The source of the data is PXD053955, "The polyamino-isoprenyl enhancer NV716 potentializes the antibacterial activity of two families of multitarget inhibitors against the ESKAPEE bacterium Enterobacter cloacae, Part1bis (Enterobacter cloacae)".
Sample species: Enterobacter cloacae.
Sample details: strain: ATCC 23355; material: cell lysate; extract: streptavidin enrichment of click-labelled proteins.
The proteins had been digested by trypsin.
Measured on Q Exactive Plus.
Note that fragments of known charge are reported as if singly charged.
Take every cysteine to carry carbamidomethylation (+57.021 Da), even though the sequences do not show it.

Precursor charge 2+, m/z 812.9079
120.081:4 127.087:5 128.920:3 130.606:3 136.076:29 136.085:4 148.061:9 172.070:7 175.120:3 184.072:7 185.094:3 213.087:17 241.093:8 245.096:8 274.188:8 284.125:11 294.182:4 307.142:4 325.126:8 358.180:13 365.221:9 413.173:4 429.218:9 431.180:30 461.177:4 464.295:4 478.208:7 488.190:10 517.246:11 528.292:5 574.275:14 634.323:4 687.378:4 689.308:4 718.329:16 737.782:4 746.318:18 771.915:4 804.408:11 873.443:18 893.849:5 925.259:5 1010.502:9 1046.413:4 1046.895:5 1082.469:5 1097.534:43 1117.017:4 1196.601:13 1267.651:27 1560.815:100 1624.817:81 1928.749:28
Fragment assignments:
y1	175.12
y2	274.19
y6	687.38
y8	873.44
y9	1010.50
y10	1097.53
y11	1196.60
y12	1267.65
y12++	634.32
b2	245.10
b3	358.18
b4	429.22
b5	528.29
b3-CH4SO	294.18
b4-CH4SO	365.22
parent	1624.82
Candidate peptides:
* M[Oxidation]PIAVSHGEGQVEVR | 99%
PTMs: oxidation on M1 | Chemical formula: C68H113N21O23S | Theoretical neutral mass: 1623.8039 Da | Explained intensity: 38% | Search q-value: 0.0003